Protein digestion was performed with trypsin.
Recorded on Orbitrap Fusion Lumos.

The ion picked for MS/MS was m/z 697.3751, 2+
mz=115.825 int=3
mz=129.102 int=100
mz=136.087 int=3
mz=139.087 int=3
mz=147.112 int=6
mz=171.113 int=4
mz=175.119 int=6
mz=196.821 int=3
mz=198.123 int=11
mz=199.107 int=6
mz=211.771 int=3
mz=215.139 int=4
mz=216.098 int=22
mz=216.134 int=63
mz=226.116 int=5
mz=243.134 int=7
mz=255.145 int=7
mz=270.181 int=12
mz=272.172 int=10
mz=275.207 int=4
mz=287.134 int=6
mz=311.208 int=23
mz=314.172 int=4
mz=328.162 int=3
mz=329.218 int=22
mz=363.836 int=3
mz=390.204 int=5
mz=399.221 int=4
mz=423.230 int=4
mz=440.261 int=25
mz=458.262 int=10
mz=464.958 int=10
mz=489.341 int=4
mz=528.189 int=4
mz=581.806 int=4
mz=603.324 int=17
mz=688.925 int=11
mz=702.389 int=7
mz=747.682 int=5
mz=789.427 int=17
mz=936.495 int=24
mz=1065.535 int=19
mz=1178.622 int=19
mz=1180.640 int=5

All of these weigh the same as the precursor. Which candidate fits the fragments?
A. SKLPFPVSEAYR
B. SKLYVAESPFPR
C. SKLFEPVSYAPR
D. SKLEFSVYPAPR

Answer: D, SKLEFSVYPAPR.

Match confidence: 99%
Identified fragments: 175.119 = y1+, 198.123 = b2-H2O+, 199.107 = b2-NH3+, 215.139 = int. LE-CO, 216.134 = b2+, 243.134 = int. LE, 255.145 = y2-NH3+, 272.172 = y2+, 311.208 = b3-H2O+, 329.218 = b3+, 390.204 = int. LEF, 423.230 = y4-NH3+, 440.261 = y4+, 458.262 = b4+, 603.324 = y5+, 702.389 = y6+, 789.427 = y7+, 936.495 = y8+, 1065.535 = y9+, 1178.622 = y10+